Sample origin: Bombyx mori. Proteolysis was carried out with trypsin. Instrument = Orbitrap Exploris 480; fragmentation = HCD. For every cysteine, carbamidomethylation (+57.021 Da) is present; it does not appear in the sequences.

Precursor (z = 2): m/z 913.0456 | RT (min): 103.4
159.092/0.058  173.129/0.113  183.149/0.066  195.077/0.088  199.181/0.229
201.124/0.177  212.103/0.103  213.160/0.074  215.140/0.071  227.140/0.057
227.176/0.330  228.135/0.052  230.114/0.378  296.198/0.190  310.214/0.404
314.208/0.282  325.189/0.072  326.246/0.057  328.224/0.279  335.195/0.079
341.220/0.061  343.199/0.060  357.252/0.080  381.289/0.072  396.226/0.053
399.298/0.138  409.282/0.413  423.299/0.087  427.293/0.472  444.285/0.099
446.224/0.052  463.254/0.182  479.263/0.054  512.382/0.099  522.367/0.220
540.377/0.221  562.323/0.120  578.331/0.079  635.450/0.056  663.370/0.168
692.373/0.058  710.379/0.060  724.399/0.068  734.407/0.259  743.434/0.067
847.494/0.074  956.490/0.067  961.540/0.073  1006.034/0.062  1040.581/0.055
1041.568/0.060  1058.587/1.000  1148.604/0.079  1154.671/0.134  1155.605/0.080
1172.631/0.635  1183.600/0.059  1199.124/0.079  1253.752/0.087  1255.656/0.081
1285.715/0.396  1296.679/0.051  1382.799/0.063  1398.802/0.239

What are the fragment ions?
335.20 = y3 | 463.25 = y4 | 562.32 = y5 | 663.37 = y6 | 734.41 = y7 | 847.49 = y8 | 961.54 = y9 | 1058.59 = y10 | 1172.63 = y11 | 1285.72 = y12 | 1398.80 = y13 | 227.18 = b2 | 328.22 = b3 | 427.29 = b4 | 540.38 = b5 | 446.22 = y4-NH3 | 1040.58 = y10-H2O | 1041.57 = y10-NH3 | 1155.61 = y11-NH3 | 310.21 = b3-H2O | 409.28 = b4-H2O | 522.37 = b5-H2O | 635.45 = b6-H2O | 199.18 = a2 | 399.30 = a4 | 512.38 = a5 | 173.13 = TV-CO internal | 201.12 = TV internal | 212.10 = NP internal | 213.16 = VL internal | 215.14 = LT internal | 228.14 = IN internal | 296.20 = LTV-H2O internal | 314.21 = LTV internal | 325.19 = INP internal | 326.25 = VLI internal | 341.22 = LIN internal | 396.23 = PNIA internal

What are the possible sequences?
ILTVLINPNIATVQTSK
Probability correct: 99%
Looks chimeric with: TQLTGEVVYNDHEVGLQIALDSPIK/3 at m/z 913.81, with 230.11 = b2 | 343.20 = b3 | 357.25 = y3 | 444.29 = y4 | 743.43 = y7 | 1253.75 = y12 | 1382.80 = y13